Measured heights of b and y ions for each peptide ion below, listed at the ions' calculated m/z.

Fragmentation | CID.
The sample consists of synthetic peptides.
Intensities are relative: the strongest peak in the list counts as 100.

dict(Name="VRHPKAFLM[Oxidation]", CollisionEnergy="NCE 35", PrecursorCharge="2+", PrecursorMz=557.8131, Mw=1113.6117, ions=[(166.053, 7, "y1"), (256.177, 19, "b2"), (279.137, 23, "y2"), (309.695, 2, "b5^2+"), (313.173, 2, "y5^2+"), (345.214, 5, "b6^2+"), (393.236, 33, "b3"), (418.748, 16, "b7^2+"), (426.206, 33, "y3"), (430.228, 5, "y7^2+"), (475.290, 100, "b8^2+"), (490.288, 14, "b4"), (497.243, 19, "y4"), (508.279, 16, "y8^2+"), (618.383, 44, "b5"), (625.338, 5, "y5"), (689.421, 30, "b6"), (722.391, 28, "y6"), (836.489, 23, "b7"), (859.449, 16, "y7"), (949.573, 14, "b8")])

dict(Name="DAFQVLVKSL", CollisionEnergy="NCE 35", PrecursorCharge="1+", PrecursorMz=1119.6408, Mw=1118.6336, ions=[(347.229, 10, "y3"), (446.297, 16, "y4"), (462.198, 9, "b4"), (559.381, 25, "y5"), (561.267, 41, "b5"), (658.450, 16, "y6"), (674.351, 83, "b6"), (773.419, 97, "b7"), (933.577, 9, "y8"), (988.546, 100, "b9"), (1004.614, 17, "y9")])

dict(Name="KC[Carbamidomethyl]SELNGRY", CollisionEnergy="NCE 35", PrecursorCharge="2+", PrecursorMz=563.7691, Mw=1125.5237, ions=[(289.133, 10, "b2"), (338.182, 1, "y2"), (376.165, 1, "b3"), (395.204, 10, "y3"), (473.232, 12, "b8^2+"), (499.722, 14, "y8^2+"), (505.208, 5, "b4"), (509.247, 31, "y4"), (618.292, 4, "b5"), (622.331, 26, "y5"), (732.334, 2, "b6"), (751.373, 16, "y6"), (838.405, 68, "y7"), (998.436, 100, "y8")])

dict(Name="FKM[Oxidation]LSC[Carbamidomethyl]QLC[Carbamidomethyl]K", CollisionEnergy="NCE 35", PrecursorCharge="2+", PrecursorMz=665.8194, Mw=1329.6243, ions=[(276.171, 37, "b2"), (307.143, 17, "y2"), (420.228, 10, "y3"), (423.206, 13, "b3"), (536.290, 13, "b4"), (548.286, 7, "y4"), (592.285, 27, "y9^2+"), (623.322, 10, "b5"), (708.317, 27, "y5"), (783.353, 3, "b6"), (795.349, 67, "y6"), (908.433, 73, "y7"), (911.411, 7, "b7"), (1024.495, 17, "b8"), (1055.468, 100, "y8"), (1184.526, 17, "b9")])